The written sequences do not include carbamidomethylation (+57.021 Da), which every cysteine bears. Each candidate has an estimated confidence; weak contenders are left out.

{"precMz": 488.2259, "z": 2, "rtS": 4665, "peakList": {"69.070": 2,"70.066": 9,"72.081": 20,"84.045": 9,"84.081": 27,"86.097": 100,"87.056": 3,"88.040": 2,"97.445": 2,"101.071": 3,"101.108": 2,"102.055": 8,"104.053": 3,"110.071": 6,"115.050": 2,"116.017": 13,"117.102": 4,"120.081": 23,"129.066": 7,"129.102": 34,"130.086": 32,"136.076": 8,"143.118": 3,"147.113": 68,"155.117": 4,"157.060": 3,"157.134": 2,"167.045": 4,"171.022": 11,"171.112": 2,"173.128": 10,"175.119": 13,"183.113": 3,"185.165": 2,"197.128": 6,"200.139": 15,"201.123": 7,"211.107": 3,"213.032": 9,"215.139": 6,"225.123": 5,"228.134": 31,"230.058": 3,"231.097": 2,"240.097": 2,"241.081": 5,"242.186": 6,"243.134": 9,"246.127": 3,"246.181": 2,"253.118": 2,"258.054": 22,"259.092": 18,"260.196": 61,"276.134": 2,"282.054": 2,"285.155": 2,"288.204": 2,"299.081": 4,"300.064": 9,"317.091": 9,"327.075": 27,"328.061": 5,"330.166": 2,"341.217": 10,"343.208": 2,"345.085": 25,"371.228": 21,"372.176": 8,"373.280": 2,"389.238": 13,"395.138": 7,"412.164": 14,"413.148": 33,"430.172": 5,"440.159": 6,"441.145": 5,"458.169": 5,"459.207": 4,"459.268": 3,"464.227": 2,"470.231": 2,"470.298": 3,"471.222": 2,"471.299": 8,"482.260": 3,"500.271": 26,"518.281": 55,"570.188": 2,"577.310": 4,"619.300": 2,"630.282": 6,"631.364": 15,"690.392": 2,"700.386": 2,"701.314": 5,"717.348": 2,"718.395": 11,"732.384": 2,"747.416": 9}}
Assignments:
147.113: y1
260.196: y2
389.238: y3
518.281: y4
458.169: b4
129.102: y1-H2O
130.086: y1-NH3
242.186: y2-H2O
371.228: y3-H2O
500.271: y4-H2O
440.159: b4-H2O
441.145: b4-NH3
570.188: b5-NH3
430.172: a4
372.176: internal EEL
70.066: imm P
84.045: imm E-H2O
84.081: imm K-NH3
86.097: imm L/I
87.056: imm N
88.040: imm D
101.108: imm K
102.055: imm E
104.053: imm M
Match: MPDNEELK (probable, 90%)
Modifications: none; Error: -0.7 ppm; Explained intensity: 49%; Backbone bonds with an ion: 4 of 7; Protein: Zinc finger and SCAN domain-containing protein 10 (Zscan10, Q3URR7); Protein positions: 266-273; Organism: Mus musculus; Residues whose order the peaks leave open: M1-N4

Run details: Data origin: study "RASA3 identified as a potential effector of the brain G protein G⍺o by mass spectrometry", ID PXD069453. Organism(s): Mus musculus. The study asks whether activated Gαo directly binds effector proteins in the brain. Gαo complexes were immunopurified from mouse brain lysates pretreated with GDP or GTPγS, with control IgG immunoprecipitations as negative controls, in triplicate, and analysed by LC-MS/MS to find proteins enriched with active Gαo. The sample: material: whole brain lysate immunoprecipitate; treatment: anti-Gαo IP, GTPγS; dose: 100 µM nucleotide; extract: gel plug in-gel tryptic digest. The peptides come from proteins digested with trypsin. The fragmentation method was HCD, and the measurements were made on Q Exactive Plus.